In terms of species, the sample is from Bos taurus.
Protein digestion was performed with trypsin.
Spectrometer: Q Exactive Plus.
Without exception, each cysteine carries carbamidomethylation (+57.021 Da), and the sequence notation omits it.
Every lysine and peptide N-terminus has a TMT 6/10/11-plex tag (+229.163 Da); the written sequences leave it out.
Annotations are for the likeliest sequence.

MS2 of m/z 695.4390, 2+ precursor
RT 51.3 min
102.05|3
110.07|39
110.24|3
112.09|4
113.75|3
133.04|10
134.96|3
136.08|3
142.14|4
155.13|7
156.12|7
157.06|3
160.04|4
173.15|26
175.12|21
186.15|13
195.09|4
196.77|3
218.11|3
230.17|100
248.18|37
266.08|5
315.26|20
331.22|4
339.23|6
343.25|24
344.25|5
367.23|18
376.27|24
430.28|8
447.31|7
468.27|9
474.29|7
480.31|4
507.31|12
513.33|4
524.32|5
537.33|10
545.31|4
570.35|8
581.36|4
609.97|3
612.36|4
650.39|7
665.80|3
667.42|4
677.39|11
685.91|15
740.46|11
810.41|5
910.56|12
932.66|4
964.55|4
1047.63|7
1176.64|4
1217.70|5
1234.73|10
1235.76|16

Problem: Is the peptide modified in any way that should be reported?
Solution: No, none.

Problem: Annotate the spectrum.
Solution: 376.27: y1 +K, 513.33: y2 +H, 570.35: y3 +G, 740.46: y5 +GL, 910.56: y7 +GL, 1047.63: y8 +H, 524.32: y8^2, 343.25: b1 +L, 480.31: b2 +H, 537.33: b3 +G, 315.26: a1, 110.07: H immonium, 230.17: cleaved tag

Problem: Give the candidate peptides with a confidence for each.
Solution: LHGLGLGHK (prob. 0.99)

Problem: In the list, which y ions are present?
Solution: y1, y2, y3, y5, y7 and y8.